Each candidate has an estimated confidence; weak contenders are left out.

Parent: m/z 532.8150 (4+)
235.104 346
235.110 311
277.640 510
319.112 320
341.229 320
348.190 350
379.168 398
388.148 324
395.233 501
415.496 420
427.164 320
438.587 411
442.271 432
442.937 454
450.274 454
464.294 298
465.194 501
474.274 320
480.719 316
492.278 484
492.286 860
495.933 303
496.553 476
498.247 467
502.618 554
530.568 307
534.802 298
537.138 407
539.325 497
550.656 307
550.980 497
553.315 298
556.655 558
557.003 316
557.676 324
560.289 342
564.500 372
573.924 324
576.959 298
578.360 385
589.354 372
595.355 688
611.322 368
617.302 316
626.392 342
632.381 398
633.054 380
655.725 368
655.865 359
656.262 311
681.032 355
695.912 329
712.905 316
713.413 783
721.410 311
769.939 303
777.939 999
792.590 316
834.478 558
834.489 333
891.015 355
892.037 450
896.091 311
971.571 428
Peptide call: YALILNNNKLTKIHPKTF, almost certain
Modified residues: none | Elemental formula: C100H162N26O25 | Calculated monoisotopic mass: 2127.2204 Da | Mass error: +4.9 ppm | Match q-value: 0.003 | Organism: Mus musculus | Measured neutral mass: 2127.231 Da | Residues whose order the peaks leave open: N8-L10, T11-H14, K16-F18
Fragment matches: b2 = 235.110 | b3 = 348.190 | y3 = 395.233 | y11³⁺ = 442.937 | y4-H2O = 474.274 | y4 = 492.278 | y14³⁺ = 556.655 | y5-H2O = 611.322 | y17³⁺ = 655.725 | y13²⁺ = 777.939 | y14²⁺ = 834.478 | y15²⁺ = 891.015 | y8 = 971.571

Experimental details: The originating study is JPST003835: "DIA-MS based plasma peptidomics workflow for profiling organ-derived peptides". Biological source: Mus musculus. The sample: material: muscle; extract: endogenous peptide extract. The peptides were measured without protease digestion. MS/MS acquired on timsTOF HT.